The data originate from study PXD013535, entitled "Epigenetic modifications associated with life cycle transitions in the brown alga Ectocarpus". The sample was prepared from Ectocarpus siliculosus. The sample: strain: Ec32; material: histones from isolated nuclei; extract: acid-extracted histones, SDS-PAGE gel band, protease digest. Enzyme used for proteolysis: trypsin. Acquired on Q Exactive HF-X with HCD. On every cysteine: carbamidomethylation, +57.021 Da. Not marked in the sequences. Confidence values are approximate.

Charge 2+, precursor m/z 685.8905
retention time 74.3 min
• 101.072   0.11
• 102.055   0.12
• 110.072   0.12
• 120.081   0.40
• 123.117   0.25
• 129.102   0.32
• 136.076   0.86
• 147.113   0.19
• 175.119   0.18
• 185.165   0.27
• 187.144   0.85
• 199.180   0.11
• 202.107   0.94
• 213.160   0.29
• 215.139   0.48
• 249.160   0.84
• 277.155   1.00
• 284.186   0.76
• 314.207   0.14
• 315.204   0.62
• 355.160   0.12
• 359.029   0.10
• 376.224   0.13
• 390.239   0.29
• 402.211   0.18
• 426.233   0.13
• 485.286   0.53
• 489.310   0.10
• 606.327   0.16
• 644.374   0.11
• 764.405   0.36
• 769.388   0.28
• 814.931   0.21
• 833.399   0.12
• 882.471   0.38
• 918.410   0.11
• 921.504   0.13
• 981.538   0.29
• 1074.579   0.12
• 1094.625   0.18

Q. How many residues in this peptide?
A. 11 residues long.

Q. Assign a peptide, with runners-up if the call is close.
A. {"YLIVLYYQPAK": "99%"}

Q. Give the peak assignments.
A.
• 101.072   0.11 imm. Q
• 102.055   0.12 none
• 110.072   0.12 none
• 120.081   0.40 none
• 123.117   0.25 none
• 129.102   0.32 y1-H2O+
• 136.076   0.86 imm. Y
• 147.113   0.19 y1+
• 175.119   0.18 none
• 185.165   0.27 internal IV-CO
• 187.144   0.85 none
• 199.180   0.11 none
• 202.107   0.94 none
• 213.160   0.29 internal IV
• 215.139   0.48 none
• 249.160   0.84 a2+
• 277.155   1.00 b2+
• 284.186   0.76 none
• 314.207   0.14 none
• 315.204   0.62 y3+
• 355.160   0.12 none
• 359.029   0.10 none
• 376.224   0.13 internal VLY
• 390.239   0.29 b3+
• 402.211   0.18 none
• 426.233   0.13 y4-NH3+
• 485.286   0.53 none
• 489.310   0.10 b4+
• 606.327   0.16 y5+
• 644.374   0.11 none
• 764.405   0.36 none
• 769.388   0.28 y6+
• 814.931   0.21 none
• 833.399   0.12 none
• 882.471   0.38 y7+
• 918.410   0.11 none
• 921.504   0.13 none
• 981.538   0.29 y8+
• 1074.579   0.12 none
• 1094.625   0.18 y9+

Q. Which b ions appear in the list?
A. b2, b3 and b4.

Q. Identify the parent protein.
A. RRM domain-containing protein (Esi_0042_0051, D7G0W6), residues 76 to 86.